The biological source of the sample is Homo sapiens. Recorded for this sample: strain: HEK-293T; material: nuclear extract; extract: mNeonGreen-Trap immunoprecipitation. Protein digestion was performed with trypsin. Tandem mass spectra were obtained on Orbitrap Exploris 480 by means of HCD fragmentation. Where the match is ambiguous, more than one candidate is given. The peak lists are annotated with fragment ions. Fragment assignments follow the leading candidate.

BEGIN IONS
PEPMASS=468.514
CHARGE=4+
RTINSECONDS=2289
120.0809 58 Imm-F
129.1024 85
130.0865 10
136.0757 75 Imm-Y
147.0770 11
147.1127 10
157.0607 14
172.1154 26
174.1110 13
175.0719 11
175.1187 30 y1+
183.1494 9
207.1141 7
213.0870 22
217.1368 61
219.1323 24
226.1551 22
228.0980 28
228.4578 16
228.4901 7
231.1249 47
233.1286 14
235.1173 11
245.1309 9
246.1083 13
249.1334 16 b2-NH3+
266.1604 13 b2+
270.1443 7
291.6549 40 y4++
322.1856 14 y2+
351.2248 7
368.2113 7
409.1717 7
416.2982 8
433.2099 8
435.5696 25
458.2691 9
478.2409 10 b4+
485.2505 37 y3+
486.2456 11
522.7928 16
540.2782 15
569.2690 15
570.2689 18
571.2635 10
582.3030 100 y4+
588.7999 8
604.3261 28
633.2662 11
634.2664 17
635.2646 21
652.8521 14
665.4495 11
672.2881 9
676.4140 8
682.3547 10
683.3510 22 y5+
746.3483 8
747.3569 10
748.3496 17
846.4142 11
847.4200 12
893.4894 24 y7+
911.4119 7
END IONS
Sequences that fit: {"KHPDFPKKPLTPYFR": "99%"}
Mods: none; Elemental formula: C91H135N23O20; Calculated mass: 1870.0254 Da; Intensity explained: 34%; Protein match: Nucleolar transcription factor 1 (UBTF, P17480); Species: Homo sapiens; Precursor neutral mass: 1870.027 Da; Residues whose order the peaks leave open: K1-H2, P3-D4, F5-K8, P9-L10